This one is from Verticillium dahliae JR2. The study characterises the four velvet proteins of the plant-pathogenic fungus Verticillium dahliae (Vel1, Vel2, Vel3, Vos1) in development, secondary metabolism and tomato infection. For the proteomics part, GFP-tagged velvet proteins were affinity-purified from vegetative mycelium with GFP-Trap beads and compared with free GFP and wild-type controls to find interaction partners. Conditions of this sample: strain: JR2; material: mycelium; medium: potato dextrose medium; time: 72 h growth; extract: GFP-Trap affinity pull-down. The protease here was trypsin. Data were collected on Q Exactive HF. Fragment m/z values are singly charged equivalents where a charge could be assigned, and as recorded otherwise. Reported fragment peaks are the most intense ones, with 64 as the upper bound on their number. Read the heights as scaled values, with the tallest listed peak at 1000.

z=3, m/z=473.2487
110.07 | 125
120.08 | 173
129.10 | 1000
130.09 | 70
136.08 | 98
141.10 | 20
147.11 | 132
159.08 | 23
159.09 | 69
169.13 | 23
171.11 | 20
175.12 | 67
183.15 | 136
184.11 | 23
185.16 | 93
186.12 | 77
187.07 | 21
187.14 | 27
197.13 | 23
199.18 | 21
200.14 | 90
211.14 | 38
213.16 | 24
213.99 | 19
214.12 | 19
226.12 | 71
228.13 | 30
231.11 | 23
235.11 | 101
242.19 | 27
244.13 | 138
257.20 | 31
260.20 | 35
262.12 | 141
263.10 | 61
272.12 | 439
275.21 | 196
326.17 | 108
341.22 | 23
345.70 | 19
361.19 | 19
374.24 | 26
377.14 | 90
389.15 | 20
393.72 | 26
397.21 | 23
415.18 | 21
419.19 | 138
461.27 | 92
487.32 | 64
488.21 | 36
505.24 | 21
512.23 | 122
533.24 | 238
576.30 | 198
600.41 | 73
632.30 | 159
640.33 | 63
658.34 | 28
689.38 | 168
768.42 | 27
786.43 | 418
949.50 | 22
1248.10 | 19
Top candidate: (cam)-VDFNVPLDADKK 75%
Explained peaks: imm. F 120.08, a1 129.10, y1-NH3 130.09, y1 147.11, DA-CO internal 159.08, VP-CO internal 169.13, PL-CO internal 183.15, NV-CO internal 186.12, DA internal 187.07, VP internal 197.13, PL internal 211.14, NV internal 214.12, DF-CO internal 235.11, a2 244.13, y2-H2O 257.20, FN internal 262.12, DF internal 263.10, b2 272.12, y2 275.21, PLD internal 326.17, FNV internal 361.19, DFN internal 377.14, y7++ 393.72, PLDA internal 397.21, LDAD internal 415.18, b3 419.19, y4 461.27, a4 505.24, PLDAD internal 512.23, b4 533.24, y5 576.30, b5 632.30, PLDADK internal 640.33, y6 689.38, y7-H2O 768.42, y7 786.43